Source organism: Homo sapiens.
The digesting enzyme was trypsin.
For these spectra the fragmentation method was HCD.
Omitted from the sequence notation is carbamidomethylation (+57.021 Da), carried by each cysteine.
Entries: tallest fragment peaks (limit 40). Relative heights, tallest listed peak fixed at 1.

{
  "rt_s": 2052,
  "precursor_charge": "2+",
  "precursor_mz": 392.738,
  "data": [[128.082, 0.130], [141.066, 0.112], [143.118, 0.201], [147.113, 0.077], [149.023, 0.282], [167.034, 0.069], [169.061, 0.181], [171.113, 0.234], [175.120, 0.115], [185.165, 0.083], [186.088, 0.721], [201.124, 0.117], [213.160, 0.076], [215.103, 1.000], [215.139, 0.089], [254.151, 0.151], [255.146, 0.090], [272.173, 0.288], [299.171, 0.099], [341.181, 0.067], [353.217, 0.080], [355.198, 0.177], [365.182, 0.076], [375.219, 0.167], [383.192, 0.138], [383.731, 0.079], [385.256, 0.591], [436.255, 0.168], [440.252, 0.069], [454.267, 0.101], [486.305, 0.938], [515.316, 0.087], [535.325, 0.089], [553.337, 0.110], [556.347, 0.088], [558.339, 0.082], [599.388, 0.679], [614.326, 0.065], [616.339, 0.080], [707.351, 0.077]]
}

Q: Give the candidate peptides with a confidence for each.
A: ANLTLPR, 99%

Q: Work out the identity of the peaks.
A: 175.120 [y1], 272.173 [y2], 385.256 [y3], 486.305 [y4], 599.388 [y5], 186.088 [b2], 299.171 [b3], 255.146 [y2-NH3], 169.061 [b2-NH3], 383.192 [b4-NH3], 383.731 [precursor-H2O(2+)], 215.139 [int(LT)]

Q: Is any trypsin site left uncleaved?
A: No missed sites.

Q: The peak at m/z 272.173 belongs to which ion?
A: The identity of the m/z 272.173 peak is y2: the last 2 residues (PR), charge 1+.